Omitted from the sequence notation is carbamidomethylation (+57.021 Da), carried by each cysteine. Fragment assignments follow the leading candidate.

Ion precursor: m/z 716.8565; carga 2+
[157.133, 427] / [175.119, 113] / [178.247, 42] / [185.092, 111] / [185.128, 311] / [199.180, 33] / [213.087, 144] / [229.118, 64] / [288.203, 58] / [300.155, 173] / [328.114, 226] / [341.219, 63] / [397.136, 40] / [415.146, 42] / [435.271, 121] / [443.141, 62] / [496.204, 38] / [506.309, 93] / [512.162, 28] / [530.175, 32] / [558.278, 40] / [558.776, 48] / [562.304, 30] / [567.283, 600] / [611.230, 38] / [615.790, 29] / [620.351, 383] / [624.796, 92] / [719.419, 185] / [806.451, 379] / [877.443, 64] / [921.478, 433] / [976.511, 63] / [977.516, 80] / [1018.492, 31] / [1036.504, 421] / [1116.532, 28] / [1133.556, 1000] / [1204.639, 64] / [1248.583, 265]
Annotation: y1 +R (175.119) | y2 +L (288.203) | y3 +F (435.271) | y4 +A (506.309) | y5 +N (620.351) | y6 +V (719.419) | y7 +S (806.451) | y8 +D (921.478) | y9 +D (1036.504) | y10 +P (1133.556) | y10++ (567.283) | y11 +D (1248.583) | y11++ (624.796) | b2 +AL (185.128) | b3 +D (300.155) | y9-H2O (1018.492) | y10-NH3 (1116.532) | y10-H2O++ (558.278) | y11-H2O++ (615.790) | a2 (157.133) | internal-DP-CO (185.092) | internal-DP (213.087) | internal-LD (229.118) | internal-DPD (328.114) | internal-PDDS (415.146) | internal-DPDD (443.141) | y10-H2O++ 13C (558.776)
Matches:
1. ALDPDDSVNAFLR, high
Elemental formula: C62H97N17O22; Error: -0.7 ppm; Share of listed intensity explained: 91%; Cleavages seen: 11 of 12; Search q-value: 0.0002

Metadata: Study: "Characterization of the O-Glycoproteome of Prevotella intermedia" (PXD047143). The biological source of the sample is Prevotella intermedia ATCC 25611 = DSM 20706. Experimental condition: strain: ATCC 25611. Enzymatic digestion was performed using trypsin. The instrument in this experiment was Orbitrap Fusion Lumos.